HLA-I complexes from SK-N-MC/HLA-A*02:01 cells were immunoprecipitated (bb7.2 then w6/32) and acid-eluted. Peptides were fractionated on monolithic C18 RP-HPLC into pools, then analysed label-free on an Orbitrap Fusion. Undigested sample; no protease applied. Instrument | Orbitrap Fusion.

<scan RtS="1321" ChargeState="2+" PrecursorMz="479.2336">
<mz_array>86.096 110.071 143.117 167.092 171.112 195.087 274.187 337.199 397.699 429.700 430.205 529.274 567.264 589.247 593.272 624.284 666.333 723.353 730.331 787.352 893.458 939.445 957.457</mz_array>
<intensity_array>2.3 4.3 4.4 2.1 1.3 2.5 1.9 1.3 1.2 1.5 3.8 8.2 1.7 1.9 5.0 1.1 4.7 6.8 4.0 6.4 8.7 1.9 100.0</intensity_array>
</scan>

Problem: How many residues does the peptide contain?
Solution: Residues: 9.

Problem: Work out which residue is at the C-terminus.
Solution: Valine [V].

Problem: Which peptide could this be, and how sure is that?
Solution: GLGHGM[Oxidation]DRV - confident, 99%

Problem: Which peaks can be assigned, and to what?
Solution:
86.096	immonium L/I
110.071	immonium H
143.117	a(2)
171.112	b(2)
274.187	y(2)
529.274	y(5)-CH4SO
593.272	y(5)
666.333	y(6)-CH4SO
723.353	y(7)-CH4SO
730.331	y(6)
787.352	y(7)
957.457	p

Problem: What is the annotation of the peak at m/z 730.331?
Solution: The ion at m/z 730.331 is y(6), corresponding to the last 6 residues (HGMDRV), charge 1+.

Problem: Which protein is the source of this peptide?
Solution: Heterogeneous nuclear ribonucleoprotein M (HNRNPM, P52272), residues 422 to 430.

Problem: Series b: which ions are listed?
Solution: b2.

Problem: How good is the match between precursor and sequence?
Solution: The computed m/z is 479.2322; the error is therefore +3.0 ppm.